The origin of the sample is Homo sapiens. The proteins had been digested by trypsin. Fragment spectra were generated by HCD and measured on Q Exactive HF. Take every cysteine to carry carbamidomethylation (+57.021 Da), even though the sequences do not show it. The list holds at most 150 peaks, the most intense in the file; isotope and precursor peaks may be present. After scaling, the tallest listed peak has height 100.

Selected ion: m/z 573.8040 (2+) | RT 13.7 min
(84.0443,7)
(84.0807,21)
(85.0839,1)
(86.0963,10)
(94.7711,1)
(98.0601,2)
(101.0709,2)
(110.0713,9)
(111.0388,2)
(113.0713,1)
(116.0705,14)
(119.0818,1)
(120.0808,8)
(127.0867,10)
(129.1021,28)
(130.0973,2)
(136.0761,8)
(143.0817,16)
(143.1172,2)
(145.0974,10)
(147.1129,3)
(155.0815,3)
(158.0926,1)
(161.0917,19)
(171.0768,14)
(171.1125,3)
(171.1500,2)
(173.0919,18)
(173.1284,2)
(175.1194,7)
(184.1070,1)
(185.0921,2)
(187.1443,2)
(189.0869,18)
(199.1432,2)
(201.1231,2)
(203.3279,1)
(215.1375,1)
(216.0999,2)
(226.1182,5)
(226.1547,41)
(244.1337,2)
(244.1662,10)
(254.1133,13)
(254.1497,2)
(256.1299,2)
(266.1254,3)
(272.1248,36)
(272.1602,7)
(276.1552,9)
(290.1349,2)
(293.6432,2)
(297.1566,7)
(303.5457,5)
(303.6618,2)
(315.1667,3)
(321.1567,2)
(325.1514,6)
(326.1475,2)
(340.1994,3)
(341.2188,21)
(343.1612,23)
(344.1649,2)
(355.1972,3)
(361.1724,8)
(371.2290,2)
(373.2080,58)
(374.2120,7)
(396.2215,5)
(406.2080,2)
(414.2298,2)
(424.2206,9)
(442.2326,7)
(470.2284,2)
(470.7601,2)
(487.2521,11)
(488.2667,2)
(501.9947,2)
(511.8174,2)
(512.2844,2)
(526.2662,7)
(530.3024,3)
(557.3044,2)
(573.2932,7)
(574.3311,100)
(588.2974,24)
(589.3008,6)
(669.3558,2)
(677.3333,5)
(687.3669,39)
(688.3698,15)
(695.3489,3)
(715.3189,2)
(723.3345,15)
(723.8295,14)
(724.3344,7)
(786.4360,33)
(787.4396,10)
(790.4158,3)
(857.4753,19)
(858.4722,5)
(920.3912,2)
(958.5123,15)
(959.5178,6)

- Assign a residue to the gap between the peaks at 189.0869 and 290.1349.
  The spacing comes out at 101.0480. That corresponds to threonine (T), residue mass 101.0477.

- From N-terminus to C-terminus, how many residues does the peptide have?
  11 residues.

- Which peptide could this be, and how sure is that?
  STTAVVTNPKE
Assignment confidence: 99%

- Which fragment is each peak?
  [(84.0443, "immonium E-H2O"), (84.0807, "immonium K-NH3"), (85.0839, "immonium K-NH3 isotope"), (143.1172, "internal AV-CO"), (145.0974, "internal TA-CO"), (155.0815, "internal TA-H2O"), (161.0917, "a2"), (171.0768, "b2-H2O"), (171.1125, "internal AV"), (171.1500, "internal VV-CO"), (173.0919, "internal TA"), (173.1284, "internal VT-CO"), (189.0869, "b2"), (199.1432, "internal VV"), (201.1231, "internal VT"), (216.0999, "internal TN"), (226.1547, "internal PK"), (254.1497, "internal TAV-H2O"), (272.1248, "b3-H2O"), (272.1602, "internal TAV"), (276.1552, "y2"), (290.1349, "b3"), (297.1566, "internal VTN-H2O"), (315.1667, "internal VTN"), (340.1994, "internal NPK"), (343.1612, "b4-H2O"), (344.1649, "b4-H2O isotope"), (355.1972, "y3-H2O"), (361.1724, "b4"), (371.2290, "internal TAVV"), (373.2080, "y3"), (374.2120, "y3 isotope"), (442.2326, "b5-H2O"), (470.2284, "y4-NH3"), (470.7601, "y9-H2O++"), (487.2521, "y4"), (588.2974, "y5"), (589.3008, "y5 isotope"), (669.3558, "y6-H2O"), (687.3669, "y6"), (688.3698, "y6 isotope"), (786.4360, "y7"), (787.4396, "y7 isotope"), (857.4753, "y8"), (858.4722, "y8 isotope"), (958.5123, "y9"), (959.5178, "y9 isotope")]

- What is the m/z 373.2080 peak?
  The signal at m/z 373.2080 corresponds to y3, namely the last 3 residues (PKE), charge 1+.

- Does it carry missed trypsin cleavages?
  No cut occurred after K10, so the count is 1.

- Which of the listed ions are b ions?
  b2, b3 and b4.

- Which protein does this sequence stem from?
  Transthyretin (TTR, P02766), residues 137 to 147.